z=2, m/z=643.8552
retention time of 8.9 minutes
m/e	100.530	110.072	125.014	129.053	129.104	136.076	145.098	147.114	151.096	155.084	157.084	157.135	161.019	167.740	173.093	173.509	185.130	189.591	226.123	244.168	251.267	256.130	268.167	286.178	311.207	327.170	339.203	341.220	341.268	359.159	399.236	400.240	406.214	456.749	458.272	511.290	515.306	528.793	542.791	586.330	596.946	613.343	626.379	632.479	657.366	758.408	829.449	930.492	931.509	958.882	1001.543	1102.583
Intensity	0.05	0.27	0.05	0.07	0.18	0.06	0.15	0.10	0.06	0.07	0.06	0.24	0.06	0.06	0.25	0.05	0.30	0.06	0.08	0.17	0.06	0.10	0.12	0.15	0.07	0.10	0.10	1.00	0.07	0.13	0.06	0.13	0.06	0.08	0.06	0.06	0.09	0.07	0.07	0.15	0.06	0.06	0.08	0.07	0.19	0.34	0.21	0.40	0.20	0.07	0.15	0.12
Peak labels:
129.10  y1-H2O
145.10  AT-CO internal
147.11  y1
155.08  AT-H2O internal
157.14  a2
173.09  AT internal
185.13  b2
244.17  y2
256.13  SAP internal
268.17  b3-H2O
286.18  b3
339.20  b4-H2O
341.22  y3
406.21  y9-H2O^2+
456.75  y10-H2O^2+
458.27  b5
511.29  b6-H2O
542.79  y12-H2O^2+
586.33  y6
657.37  y7
758.41  y8
829.45  y9
930.49  y10
1001.54  y11
1102.58  y12
Putative IDs:
- LATATATASSAPPK (0.99)
Mods: none | Molecular formula: C55H95N15O20 | Precursor error: +6.3 ppm | Intensity explained: 68% | Cleavages seen: 10 of 13 | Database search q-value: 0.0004 | Protein: Large ribosomal subunit protein mL46 (MRPL17, P36528) | Organism: Saccharomyces cerevisiae | Observed mass: 1285.696 Da | Specificity: one end was not made by the enzyme | Order taken from the database: L1-A2, S9-A11

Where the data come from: Sample source (organism): Saccharomyces cerevisiae. The sample: material: mitochondria; genotype: wild type; method: Orbitrap Exploris 480, DDA positive mode. Protein digestion was performed with trypsin. The method of fragmentation was HCD.